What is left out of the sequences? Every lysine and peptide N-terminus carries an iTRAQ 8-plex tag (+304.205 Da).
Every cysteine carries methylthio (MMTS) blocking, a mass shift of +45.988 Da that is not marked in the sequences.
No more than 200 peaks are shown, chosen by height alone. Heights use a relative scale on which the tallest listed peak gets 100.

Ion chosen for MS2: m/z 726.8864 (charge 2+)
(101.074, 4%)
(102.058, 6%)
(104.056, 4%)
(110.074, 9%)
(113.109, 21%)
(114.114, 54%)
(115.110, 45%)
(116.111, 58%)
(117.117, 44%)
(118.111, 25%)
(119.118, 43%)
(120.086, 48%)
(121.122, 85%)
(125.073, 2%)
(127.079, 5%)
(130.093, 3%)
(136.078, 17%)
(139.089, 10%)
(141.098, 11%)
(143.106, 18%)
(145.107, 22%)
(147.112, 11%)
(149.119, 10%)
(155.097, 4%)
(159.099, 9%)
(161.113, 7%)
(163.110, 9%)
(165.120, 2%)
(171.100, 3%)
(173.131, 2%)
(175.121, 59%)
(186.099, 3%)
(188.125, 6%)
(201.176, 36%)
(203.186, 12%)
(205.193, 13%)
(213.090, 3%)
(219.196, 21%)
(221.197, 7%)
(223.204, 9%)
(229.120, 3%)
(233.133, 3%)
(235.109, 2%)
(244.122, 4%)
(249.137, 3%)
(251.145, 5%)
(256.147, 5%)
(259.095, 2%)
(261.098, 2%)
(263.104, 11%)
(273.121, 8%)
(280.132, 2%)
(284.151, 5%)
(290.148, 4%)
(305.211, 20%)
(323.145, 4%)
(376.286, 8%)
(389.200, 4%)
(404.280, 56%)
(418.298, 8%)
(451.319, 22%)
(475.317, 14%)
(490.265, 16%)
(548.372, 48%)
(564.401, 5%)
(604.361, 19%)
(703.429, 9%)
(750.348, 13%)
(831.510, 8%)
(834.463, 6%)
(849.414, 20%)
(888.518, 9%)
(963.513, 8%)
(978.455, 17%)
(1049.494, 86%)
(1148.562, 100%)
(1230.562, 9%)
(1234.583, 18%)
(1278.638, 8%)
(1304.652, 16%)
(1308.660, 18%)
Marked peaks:
175.12,y1
290.15,y2
490.27,y4
750.35,y6
849.41,y7
978.46,y8
1049.49,y9
404.28,b1
475.32,b2
604.36,b3
703.43,b4
834.46,b5
963.51,b6
1278.64,b9
273.12,y2-NH3
376.29,a1
305.21,cleaved tag
113.11,reporter ion
114.11,reporter ion
115.11,reporter ion
116.11,reporter ion
117.12,reporter ion
118.11,reporter ion
119.12,reporter ion
121.12,reporter ion
Likeliest peptide: VAEVMETVDR
Estimated confidence: 99%
Mods: only the fixed ones; Monoisotopic mass: 1451.7597 Da; Mass error: -1.0 ppm; Explained intensity: 54%; Bond coverage: 8 of 9; Measured neutral mass: 1451.758 Da

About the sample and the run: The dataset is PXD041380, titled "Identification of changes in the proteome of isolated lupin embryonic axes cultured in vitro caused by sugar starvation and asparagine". Species listed for the study: Lupinus albus and Lupinus mutabilis. Sample details: material: embryonic axes; time: 96 h in vitro culture; medium: Heller medium. Digestion was done with trypsin. The measurements were made on Q Exactive.